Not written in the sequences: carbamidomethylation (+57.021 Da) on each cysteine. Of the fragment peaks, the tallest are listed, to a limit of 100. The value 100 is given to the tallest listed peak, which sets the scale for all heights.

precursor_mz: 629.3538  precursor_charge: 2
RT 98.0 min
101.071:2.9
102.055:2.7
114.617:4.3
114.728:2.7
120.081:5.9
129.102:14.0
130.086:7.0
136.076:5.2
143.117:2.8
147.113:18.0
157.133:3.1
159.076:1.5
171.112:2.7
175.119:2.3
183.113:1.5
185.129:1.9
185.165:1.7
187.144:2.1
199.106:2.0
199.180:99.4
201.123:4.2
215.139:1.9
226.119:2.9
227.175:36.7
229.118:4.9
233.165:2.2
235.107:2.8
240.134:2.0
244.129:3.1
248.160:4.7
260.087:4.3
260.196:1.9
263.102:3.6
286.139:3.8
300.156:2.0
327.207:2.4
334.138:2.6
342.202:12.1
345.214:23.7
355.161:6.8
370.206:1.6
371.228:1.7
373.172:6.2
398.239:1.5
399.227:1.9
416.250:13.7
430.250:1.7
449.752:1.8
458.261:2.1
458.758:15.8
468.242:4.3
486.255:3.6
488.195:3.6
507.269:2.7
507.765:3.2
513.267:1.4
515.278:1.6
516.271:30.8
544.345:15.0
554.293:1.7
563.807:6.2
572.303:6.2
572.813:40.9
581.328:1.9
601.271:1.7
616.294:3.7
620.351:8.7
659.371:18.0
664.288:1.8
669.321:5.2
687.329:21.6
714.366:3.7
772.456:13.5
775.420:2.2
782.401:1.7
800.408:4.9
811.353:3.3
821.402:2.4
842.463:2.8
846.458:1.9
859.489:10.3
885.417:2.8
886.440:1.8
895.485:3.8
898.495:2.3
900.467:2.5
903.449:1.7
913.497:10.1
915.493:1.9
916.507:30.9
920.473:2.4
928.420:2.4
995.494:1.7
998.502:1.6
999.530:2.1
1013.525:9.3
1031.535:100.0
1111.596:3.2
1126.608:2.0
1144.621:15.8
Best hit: ILDGSIDKAPTK (near certain)
Mods: none; Elemental formula: C55H96N14O19; Calculated mass: 1256.6976 Da; Precursor error: -3.6 ppm; Share of listed intensity explained: 80%; Bond coverage: 11 of 11; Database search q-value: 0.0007; Measured neutral mass: 1256.693 Da; Cleavage: one end was not made by the enzyme
Assignments:
mz,ion
147.113,y(1)
248.160,y(2)
345.214,y(3)
416.250,y(4)
544.345,y(5)
659.371,y(6)
772.456,y(7)
859.489,y(8)
430.250,y(8) 2+
916.507,y(9)
458.758,y(9) 2+
1031.535,y(10)
516.271,y(10) 2+
1144.621,y(11)
572.813,y(11) 2+
227.175,b(2)
342.202,b(3)
399.227,b(4)
486.255,b(5)
714.366,b(7)
842.463,b(8)
913.497,b(9)
1111.596,b(11)
129.102,y(1)-H2O
130.086,y(1)-NH3
398.239,y(4)-H2O
898.495,y(9)-H2O
449.752,y(9)-H2O 2+
1013.525,y(10)-H2O
507.269,y(10)-H2O 2+
1126.608,y(11)-H2O
563.807,y(11)-H2O 2+
468.242,b(5)-H2O
581.328,b(6)-H2O
895.485,b(9)-H2O
199.180,a(2)
371.228,a(4)
458.261,a(5)
620.351,precursor-H2O 2+
171.112,internal PT-CO
183.113,internal SI-H2O
199.106,internal PT
201.123,internal SI
229.118,internal LD
244.129,internal DK
260.087,internal DGS
286.139,internal LDG
373.172,internal LDGS

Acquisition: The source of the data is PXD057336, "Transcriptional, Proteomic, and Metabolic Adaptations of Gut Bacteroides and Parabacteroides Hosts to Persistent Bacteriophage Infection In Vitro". The digesting enzyme was trypsin. MS2 spectra: HCD, acquired on Orbitrap Exploris 480.